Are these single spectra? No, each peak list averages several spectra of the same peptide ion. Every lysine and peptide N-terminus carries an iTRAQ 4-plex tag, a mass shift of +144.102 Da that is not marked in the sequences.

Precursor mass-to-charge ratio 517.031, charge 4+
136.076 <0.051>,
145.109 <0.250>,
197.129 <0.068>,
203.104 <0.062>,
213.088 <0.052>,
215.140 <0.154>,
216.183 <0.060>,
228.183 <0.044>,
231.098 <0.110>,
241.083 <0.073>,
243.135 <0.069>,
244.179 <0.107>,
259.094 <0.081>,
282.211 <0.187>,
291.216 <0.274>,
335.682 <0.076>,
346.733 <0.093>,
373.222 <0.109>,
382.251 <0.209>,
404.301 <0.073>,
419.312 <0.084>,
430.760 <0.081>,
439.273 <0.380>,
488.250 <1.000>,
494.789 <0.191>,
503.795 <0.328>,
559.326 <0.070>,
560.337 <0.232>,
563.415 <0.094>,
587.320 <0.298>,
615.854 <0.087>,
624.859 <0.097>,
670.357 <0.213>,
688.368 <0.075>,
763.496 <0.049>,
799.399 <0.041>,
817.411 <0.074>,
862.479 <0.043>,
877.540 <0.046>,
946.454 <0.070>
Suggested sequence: VEDVTEELENAEKK (confidence 0.99)
Explained intensity: 92%
Order not fixed by the main ion series: none
Annotation: b(3) 488.250, y(5)(2+) 439.273, y(6)(2+) 503.795, b(4) 587.320, y(1) 291.216, intact tag 145.109, y(7)(2+) 560.337, b(5)-18 670.357, y(4)(2+) 382.251, y(6)-18(2+) 494.789, y(2)(2+) 282.211, int. EL-28 215.140, int. TE 231.098, b(2) 373.222, b(1) 244.179, y(8)(2+) 624.859, y(2) 563.415, y(3)(2+) 346.733, y(8)-18(2+) 615.854, int. EE 259.094, y(5)-17(2+) 430.760, b(5) 688.368, b(6) 817.411, int. EE-18 241.083, b(7) 946.454, a(4) 559.326, int. EL 243.135, int. TE-28 203.104, a(1) 216.183, int. TE-18 213.088, y(4) 763.496, y(5) 877.540, b(6)-18 799.399

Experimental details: Biological source: Plasmodium falciparum. The peptide ions were fragmented by HCD.